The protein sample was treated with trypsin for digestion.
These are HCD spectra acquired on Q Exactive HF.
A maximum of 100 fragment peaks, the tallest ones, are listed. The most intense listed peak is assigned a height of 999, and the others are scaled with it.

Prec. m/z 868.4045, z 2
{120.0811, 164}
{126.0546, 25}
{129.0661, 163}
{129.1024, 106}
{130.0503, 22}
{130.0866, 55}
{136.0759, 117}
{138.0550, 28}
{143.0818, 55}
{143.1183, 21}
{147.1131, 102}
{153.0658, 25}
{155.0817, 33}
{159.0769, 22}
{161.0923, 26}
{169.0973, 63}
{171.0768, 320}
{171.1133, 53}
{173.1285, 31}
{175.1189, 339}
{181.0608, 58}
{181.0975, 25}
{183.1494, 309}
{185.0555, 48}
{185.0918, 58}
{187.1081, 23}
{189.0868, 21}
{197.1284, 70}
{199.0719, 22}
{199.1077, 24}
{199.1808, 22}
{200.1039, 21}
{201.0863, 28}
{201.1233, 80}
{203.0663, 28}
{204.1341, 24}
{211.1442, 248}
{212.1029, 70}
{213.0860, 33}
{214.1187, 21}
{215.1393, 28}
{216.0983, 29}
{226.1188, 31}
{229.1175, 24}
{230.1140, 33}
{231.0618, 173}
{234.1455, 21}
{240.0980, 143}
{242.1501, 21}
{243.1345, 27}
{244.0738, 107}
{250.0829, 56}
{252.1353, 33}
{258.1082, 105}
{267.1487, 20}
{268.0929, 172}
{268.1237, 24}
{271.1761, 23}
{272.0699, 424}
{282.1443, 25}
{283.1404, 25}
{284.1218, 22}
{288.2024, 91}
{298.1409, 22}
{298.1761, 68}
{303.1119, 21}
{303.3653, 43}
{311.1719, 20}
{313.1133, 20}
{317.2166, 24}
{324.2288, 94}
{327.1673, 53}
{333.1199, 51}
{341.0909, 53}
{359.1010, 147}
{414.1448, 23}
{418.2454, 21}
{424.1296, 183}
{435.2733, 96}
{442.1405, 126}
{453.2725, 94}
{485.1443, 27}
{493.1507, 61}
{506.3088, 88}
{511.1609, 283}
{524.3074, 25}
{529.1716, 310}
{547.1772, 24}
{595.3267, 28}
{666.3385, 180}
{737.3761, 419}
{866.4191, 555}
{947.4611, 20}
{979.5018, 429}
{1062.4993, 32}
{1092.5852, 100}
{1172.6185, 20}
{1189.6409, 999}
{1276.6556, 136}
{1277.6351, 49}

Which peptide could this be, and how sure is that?
[-17.0265]-QC[+57.0215]STSPLLEAC[+57.0215]AFLR
Probability: 99%
Close rivals: none found

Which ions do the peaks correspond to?
1189.64 y10
866.42 y7
979.50 y8
272.07 b2
737.38 y6
175.12 y1
171.08 internal-ST-H2O
529.17 b5-H2O
183.15 internal-PL-CO
211.14 internal-PL
666.34 y5
120.08 immonium F
359.10 b3
442.14 b4-H2O
244.07 a2
1092.59 y9
435.27 y3
324.23 internal-PLL
453.27 internal-PLLE
288.20 y2
506.31 y4
298.18 internal-SPL
185.09 internal-SP
341.09 b3-H2O
201.09 internal-EA
595.33 y10++
215.14 internal-LE-CO
243.13 internal-LE
161.09 internal-ST-CO
524.31 internal-PLLEA
547.18 b5
271.18 y2-NH3
418.25 y3-NH3
189.09 internal-ST
303.11 internal-AC[+57.0215]A
1172.62 y10-NH3

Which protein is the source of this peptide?
Lactotransferrin (LTF, A0ABI7ZH21), residues 693 to 707.

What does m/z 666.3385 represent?
The ion at m/z 666.3385 is y5, corresponding to the last 5 residues (CAFLR), charge 1+.